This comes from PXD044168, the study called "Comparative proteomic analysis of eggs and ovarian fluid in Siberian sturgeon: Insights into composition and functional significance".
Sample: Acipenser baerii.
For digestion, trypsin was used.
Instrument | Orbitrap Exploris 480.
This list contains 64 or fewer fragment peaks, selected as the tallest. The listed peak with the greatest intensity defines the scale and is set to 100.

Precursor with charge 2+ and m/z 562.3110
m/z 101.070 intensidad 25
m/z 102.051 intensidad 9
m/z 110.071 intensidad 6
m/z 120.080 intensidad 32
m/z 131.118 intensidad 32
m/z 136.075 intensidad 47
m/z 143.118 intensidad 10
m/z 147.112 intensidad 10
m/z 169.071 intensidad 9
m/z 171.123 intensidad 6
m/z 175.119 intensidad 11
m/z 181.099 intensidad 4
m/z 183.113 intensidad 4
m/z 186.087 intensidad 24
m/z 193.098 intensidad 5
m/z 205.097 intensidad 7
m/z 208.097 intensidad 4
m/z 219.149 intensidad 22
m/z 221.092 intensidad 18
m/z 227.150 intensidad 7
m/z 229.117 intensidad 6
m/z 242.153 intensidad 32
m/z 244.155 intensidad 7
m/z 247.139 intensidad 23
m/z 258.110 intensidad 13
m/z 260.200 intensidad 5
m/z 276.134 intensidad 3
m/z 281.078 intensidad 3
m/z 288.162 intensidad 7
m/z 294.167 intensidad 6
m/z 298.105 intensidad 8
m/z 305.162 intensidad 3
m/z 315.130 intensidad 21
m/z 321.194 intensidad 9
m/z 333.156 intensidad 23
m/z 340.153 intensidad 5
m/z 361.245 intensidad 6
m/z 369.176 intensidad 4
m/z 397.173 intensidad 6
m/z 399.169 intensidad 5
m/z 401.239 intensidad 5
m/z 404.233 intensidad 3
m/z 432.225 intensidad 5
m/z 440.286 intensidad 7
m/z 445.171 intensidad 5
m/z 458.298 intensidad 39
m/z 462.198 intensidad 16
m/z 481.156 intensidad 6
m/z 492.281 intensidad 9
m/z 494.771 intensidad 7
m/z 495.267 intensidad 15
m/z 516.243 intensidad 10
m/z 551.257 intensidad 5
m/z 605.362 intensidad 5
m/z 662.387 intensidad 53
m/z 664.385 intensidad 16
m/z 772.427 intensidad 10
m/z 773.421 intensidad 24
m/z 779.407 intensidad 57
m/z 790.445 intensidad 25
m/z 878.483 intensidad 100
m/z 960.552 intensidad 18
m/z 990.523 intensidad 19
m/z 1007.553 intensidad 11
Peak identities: y1 +K 147.112, y2 +I 260.200, y3 +T 361.245, y4 +P 458.298, y5 +F 605.362, y6 +G 662.387, y7 +Q 790.445, y9 +GI 960.552, b2 +YG 221.092, y4-H2O 440.286, y7-NH3 773.421, a2 193.098, QGF internal 333.156, imm Q 101.070, imm F 120.080, imm Y 136.075
Best candidate: YGIQGFPTIK (confidence 0.99)
Mass error: +0.1 ppm
Matched intensity: 36%
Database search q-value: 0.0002